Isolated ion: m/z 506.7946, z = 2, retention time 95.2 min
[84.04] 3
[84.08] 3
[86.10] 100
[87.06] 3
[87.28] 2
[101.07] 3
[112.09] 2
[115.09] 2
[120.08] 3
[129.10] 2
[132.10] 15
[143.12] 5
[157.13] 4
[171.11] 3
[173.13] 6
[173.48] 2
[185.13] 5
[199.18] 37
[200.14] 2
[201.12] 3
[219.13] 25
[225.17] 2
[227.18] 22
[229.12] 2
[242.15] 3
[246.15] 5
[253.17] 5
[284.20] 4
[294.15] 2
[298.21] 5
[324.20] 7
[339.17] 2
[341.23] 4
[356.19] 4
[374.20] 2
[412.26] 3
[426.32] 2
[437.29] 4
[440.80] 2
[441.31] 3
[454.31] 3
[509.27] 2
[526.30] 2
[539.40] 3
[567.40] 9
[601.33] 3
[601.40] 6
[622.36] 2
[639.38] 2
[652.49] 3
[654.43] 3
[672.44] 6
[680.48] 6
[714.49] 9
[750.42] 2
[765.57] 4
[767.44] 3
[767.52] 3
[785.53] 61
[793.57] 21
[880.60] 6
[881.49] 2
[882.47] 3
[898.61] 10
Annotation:
* 84.04 = imm. Q-17
* 86.10 = imm. L/I
* 87.06 = imm. N
* 101.07 = imm. Q
* 132.10 = y1
* 143.12 = a2
* 171.11 = b2
* 229.12 = y2-17
* 246.15 = y2
* 284.20 = b3
* 356.19 = y3-18
* 374.20 = y3
* 412.26 = b4
* 509.27 = b5-17
* 526.30 = b5
* 601.33 = y5
* 622.36 = b6-17
* 639.38 = b6
* 750.42 = b7-17
* 767.44 = b7
* 881.49 = b8
Assignment: GLLQNLQNL
How sure: very high
Also possible: nothing close
Calculated monoisotopic mass: 1011.5713 Da
Share of listed intensity explained: 35%
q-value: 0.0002
Protein: Volume-regulated anion channel subunit LRRC8A (LRRC8A, Q8IWT6)
Residues: 705-713
Organism: Homo sapiens
Neutral mass: 1011.575 Da
Order not shown by the fragments: G1-L2

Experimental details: The sample material stems from Homo sapiens. Sample details: run type: fraction series; strain: SK-N-MC expressing HLA-A*02:01; material: cells; health: Ewing sarcoma; treatment: interferon gamma; dose: 100 IU/mL; time: 24 h; extract: HLA class I peptides (bb7.2 immunoprecipitation); fraction: 3. Prep note: protease digestion skipped. For these measurements the instrument was Orbitrap Fusion and fragmentation was done by HCD.